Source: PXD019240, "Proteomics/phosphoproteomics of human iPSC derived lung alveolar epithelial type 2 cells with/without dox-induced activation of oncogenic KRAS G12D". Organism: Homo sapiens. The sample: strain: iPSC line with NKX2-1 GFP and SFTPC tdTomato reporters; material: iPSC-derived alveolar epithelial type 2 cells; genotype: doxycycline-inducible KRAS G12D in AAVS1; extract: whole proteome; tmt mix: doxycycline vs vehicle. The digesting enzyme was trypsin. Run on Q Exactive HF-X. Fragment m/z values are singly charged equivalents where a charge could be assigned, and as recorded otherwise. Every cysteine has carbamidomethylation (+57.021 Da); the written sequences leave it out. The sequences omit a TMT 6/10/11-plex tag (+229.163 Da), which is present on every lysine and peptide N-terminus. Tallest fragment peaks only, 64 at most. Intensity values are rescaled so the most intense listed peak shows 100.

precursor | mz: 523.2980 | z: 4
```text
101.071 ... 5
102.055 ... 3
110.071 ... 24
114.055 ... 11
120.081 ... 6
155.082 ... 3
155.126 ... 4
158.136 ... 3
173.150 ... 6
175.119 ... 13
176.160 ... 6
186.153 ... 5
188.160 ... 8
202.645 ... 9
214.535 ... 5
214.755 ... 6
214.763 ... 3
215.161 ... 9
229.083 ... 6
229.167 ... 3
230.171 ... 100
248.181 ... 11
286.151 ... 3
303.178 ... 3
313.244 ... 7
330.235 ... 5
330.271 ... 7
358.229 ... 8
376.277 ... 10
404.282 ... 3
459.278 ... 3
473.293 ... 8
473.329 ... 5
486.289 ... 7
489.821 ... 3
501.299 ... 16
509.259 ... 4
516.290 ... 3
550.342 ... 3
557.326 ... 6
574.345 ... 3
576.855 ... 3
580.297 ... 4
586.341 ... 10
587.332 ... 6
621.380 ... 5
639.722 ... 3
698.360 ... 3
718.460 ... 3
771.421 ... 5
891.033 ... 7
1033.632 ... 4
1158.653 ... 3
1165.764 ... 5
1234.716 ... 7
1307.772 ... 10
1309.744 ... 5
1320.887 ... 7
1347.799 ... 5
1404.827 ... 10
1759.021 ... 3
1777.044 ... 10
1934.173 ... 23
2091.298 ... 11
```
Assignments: 230.171 (intact tag); 501.299 (b2); 175.119 (y1); 587.332 (y5); 101.071 (imm Q); 286.151 (y2-NH3); 102.055 (imm E); 516.290 (y4); 1158.653 (b6-NH3); 303.178 (y2); 698.360 (y6-NH3)
Call: RN(deam)KSTESLQANVQR
Confidence in the match: 90%
Also possible: none found
Modified residues: deamidation on N2
Elemental formula: C81[13C]8H154N26[15N]2O29
Error: -0.8 ppm
Share of listed intensity explained: 31%
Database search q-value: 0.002
Taxon: Homo sapiens
Measured neutral mass: 2089.163 Da